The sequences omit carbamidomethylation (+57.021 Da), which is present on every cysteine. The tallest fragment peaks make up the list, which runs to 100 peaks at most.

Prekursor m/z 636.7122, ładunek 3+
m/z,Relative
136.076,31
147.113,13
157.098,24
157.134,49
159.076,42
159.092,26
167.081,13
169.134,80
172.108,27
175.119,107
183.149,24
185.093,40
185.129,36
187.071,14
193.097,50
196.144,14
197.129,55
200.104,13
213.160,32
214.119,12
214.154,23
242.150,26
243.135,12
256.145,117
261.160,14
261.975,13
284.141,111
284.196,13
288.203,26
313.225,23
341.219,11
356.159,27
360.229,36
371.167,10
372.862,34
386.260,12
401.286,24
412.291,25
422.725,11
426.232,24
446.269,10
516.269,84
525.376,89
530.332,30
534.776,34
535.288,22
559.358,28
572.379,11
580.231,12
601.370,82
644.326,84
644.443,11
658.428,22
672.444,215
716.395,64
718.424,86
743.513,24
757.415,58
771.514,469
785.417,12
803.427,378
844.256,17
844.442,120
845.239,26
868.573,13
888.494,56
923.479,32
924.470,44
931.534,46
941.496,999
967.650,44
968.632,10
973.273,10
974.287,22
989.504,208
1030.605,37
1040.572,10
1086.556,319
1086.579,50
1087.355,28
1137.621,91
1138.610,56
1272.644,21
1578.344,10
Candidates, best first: {"KAIVIFVPVPSLQGFHR": "secure"}
Modified residues: none; Intensity explained: 55%; Cleavages seen: 12 of 16; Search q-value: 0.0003; Taxon: Verticillium dahliae; Stretches of unproven order: K1-I3, G14-H16
Peak annotations:
175.119,y1+
516.269,y4+
644.326,y5+
757.415,y6+
844.442,y7+
422.725,y7++
941.496,y8+
1040.572,y9+
1137.621,y10+
313.225,b3+
412.291,b4+
525.376,b5+
672.444,b6+
771.514,b7+
386.260,b7++
868.573,b8+
923.479,y8-H2O+
924.470,y8-NH3+
157.098,internal PS-CO
157.134,internal AI-CO
167.081,internal PS-H2O
169.134,internal VP-CO
185.093,internal PS
185.129,internal AI
197.129,internal VP
213.160,internal IV
214.154,internal LQ-CO
242.150,internal LQ
261.160,internal IF
284.196,internal AIV
360.229,internal VIF
426.232,internal PSLQ

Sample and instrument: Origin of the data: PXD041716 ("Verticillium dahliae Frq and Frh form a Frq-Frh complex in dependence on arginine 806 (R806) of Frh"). In terms of species, the sample is from Verticillium dahliae JR2. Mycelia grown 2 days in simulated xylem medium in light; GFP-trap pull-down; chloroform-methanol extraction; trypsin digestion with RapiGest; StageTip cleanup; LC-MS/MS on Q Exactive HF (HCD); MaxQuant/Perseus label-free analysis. Protease: trypsin. The spectra were recorded on Q Exactive HF. These are deconvoluted peaks, so an ion of higher charge, the precursor included, can appear at its 1+ m/z.